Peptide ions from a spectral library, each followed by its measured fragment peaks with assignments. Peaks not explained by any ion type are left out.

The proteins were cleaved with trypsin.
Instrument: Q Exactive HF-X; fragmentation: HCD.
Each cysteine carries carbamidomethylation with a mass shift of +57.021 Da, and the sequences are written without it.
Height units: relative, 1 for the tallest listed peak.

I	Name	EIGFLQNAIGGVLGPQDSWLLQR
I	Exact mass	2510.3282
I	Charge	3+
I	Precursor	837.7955
101.073 / 0.12 (Q immonium), 120.083 / 0.26 (F immonium), 175.121 / 0.26 (y1+), 215.142 / 0.19 (a2+), 226.121 / 0.20 (PQ internal), 303.182 / 0.27 (y2+), 341.149 / 0.11 (PQD internal), 398.169 / 0.13 (GPQD internal),
416.267 / 0.40 (y3+), 429.219 / 0.14 (b4-H2O+), 529.354 / 0.29 (y4+), 563.296 / 0.11 (y9-NH3++), 571.809 / 1.00 (y9++), 600.321 / 0.34 (y10++), 656.864 / 0.16 (y11++), 715.432 / 0.24 (y5+),
802.469 / 0.37 (y6+), 855.447 / 0.19 (b8-H2O+), 856.437 / 0.15 (b8-NH3+), 873.458 / 0.22 (b8+), 917.495 / 0.43 (y7+), 969.516 / 0.11 (b9-NH3+), 986.541 / 0.11 (b9+), 1045.545 / 0.19 (y8+),
1100.591 / 0.24 (b11+), 1142.613 / 0.67 (y9+), 1182.617 / 0.09 (b12-NH3+), 1312.711 / 0.27 (y11+)
Certainty: near certain, 99%

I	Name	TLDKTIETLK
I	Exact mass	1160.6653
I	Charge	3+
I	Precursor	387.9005
129.104 / 0.72 (y1-H2O+), 130.088 / 0.20 (y1-NH3+), 147.115 / 0.33 (y1+), 187.147 / 1.00 (a2+), 197.131 / 0.05 (b2-H2O+), 201.126 / 0.16 (LD-CO internal), 215.142 / 0.19 (b2+), 229.121 / 0.07 (LD internal),
243.136 / 0.07 (IE internal), 244.133 / 0.16 (DK internal), 260.200 / 0.12 (y2+), 361.249 / 0.13 (y3+), 416.766 / 0.11 (y7++), 465.275 / 0.10 (y8-H2O++), 472.284 / 0.10 (y4-H2O+), 474.280 / 0.18 (y8++),
490.293 / 0.15 (y4+), 530.822 / 0.10 (y9++), 603.380 / 0.13 (y5+), 686.421 / 0.06 (y6-H2O+), 704.428 / 0.34 (y6+)
Certainty: near certain, 99%

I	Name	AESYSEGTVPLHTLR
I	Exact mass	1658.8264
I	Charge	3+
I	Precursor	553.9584
102.057 / 0.18 (E immonium), 136.078 / 0.28 (Y immonium), 173.094 / 0.57 (a2+), 175.121 / 0.17 (y1+), 201.090 / 0.44 (b2+), 201.124 / 0.12 (TV internal), 217.085 / 0.11 (ES internal), 223.111 / 0.39 (SY-CO internal),
251.106 / 0.13 (SY internal), 270.112 / 0.13 (b3-H2O+), 288.123 / 0.14 (b3+), 368.732 / 0.26 (y6++), 389.256 / 0.09 (y3+), 526.319 / 0.12 (y4+), 605.339 / 0.15 (y11++), 736.456 / 1.00 (y6+),
835.526 / 0.10 (y7+), 993.598 / 0.16 (y9+)
Certainty: near certain, 99%

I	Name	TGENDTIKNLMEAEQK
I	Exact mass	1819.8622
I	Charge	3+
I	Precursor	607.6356
102.057 / 0.24 (E immonium), 104.055 / 0.16 (M immonium), 129.104 / 1.00 (y1-H2O+), 130.088 / 0.17 (y1-NH3+), 131.083 / 0.34 (a2+), 147.115 / 0.38 (y1+), 159.079 / 0.61 (b2+), 257.165 / 0.15 (y2-H2O+),
258.148 / 0.28 (y2-NH3+), 275.175 / 0.27 (y2+), 288.123 / 0.14 (b3+), 475.258 / 0.31 (y4+), 545.788 / 0.14 (y9++), 586.291 / 0.13 (y5-H2O+), 604.302 / 0.45 (y5+), 735.344 / 0.50 (y6+),
767.393 / 0.26 (y13++), 831.916 / 0.21 (y14++), 848.430 / 0.17 (y7+), 860.426 / 0.43 (y15++), 962.474 / 0.26 (y8+), 1090.570 / 0.16 (y9+)
Certainty: near certain, 99%

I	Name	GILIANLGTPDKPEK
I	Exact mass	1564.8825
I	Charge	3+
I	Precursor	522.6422
129.104 / 0.28 (y1-H2O+), 143.120 / 1.00 (a2+), 147.115 / 0.16 (y1+), 171.115 / 0.43 (b2+), 186.091 / 0.23 (AN internal), 199.183 / 0.63 (IL-CO internal), 227.178 / 0.33 (IL internal), 284.201 / 0.22 (b3+),
299.175 / 0.15 (IAN internal), 341.186 / 0.18 (PDK internal), 373.215 / 0.19 (y3+), 501.309 / 0.11 (y4+), 549.800 / 0.16 (y10++), 585.316 / 0.35 (y11++), 641.861 / 0.23 (y12++), 698.405 / 0.19 (y13++),
713.394 / 0.35 (y6+), 871.460 / 0.43 (y8+), 1169.620 / 0.14 (y11+)
Certainty: very likely, 90%
Close rivals: GILLANLGTPDKPEK [long shot, 10%]

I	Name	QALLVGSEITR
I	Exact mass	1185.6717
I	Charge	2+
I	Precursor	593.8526
172.110 / 0.19 (a2+), 175.121 / 0.26 (y1+), 182.095 / 0.22 (b2-H2O+), 200.106 / 0.29 (b2+), 295.181 / 0.14 (b3-H2O+), 296.163 / 0.14 (b3-NH3+), 313.192 / 0.41 (b3+), 408.267 / 0.11 (b4-H2O+),
409.250 / 0.16 (b4-NH3+), 584.847 / 0.48 (p-H2O++), 662.356 / 1.00 (y6+), 761.426 / 0.73 (y7+), 874.512 / 0.42 (y8+), 987.598 / 0.33 (y9+)
Certainty: near certain, 99%